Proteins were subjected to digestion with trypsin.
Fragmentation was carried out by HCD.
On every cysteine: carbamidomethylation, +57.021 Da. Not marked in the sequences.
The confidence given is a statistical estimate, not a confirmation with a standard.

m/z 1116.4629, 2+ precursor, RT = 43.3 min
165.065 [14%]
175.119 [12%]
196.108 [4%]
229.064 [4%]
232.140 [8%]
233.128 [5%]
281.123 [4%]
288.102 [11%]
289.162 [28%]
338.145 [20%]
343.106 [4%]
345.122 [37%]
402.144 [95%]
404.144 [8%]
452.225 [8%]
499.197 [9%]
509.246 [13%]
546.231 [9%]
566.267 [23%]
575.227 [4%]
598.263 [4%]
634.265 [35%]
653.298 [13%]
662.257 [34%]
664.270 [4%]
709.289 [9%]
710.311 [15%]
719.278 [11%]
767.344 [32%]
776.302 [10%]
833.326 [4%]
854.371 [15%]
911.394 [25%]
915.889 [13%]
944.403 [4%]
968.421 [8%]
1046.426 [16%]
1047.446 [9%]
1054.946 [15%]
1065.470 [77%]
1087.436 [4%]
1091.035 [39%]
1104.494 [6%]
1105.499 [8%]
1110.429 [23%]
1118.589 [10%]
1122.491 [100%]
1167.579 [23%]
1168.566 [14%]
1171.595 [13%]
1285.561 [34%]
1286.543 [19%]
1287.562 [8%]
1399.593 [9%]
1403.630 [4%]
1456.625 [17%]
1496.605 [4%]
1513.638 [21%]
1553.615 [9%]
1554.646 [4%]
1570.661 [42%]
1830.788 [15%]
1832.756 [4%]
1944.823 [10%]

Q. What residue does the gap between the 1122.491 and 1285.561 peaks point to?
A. The peaks are 163.070 apart, matching tyrosine (Y) with residue mass 163.063.

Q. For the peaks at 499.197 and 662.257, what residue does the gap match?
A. Gap: 163.060 | Match: tyrosine (Y) | Residue mass: 163.063

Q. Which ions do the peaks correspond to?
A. y1 = 175.119, y2 = 232.140, b2 = 288.102, y3 = 289.162, b3 = 345.122, b4 = 402.144, y4 = 452.225, b5 = 499.197, y5 = 509.246, internal-PYGGGN = 546.231, y6 = 566.267, a6 = 634.265, y7 = 653.298, b6 = 662.257, b7 = 719.278, y9 = 767.344, b8 = 776.302, b9 = 833.326, y10 = 854.371, y11 = 911.394, y21²⁺ = 915.889, y22²⁺ = 944.403, y12 = 968.421, y13 = 1065.470, b11 = 1110.429, y14 = 1122.491, y15 = 1285.561, y16 = 1399.593, y17 = 1456.625, y18-NH3 = 1496.605, y18 = 1513.638, y19 = 1570.661, y21 = 1830.788, y23 = 1944.823

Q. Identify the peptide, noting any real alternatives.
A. [+42.0106]-NMGGPYGGGNYGPGGSGGSGGYGGR, 0.99

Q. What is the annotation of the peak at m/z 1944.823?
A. m/z 1944.823 is due to y23, that is, the last 23 residues (GGPYGGGNYGPGGSGGSGGYGGR), charge 1+.

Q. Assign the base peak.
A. Identity of m/z 1122.491: y14 - the last 14 residues (GPGGSGGSGGYGGR), charge 1+.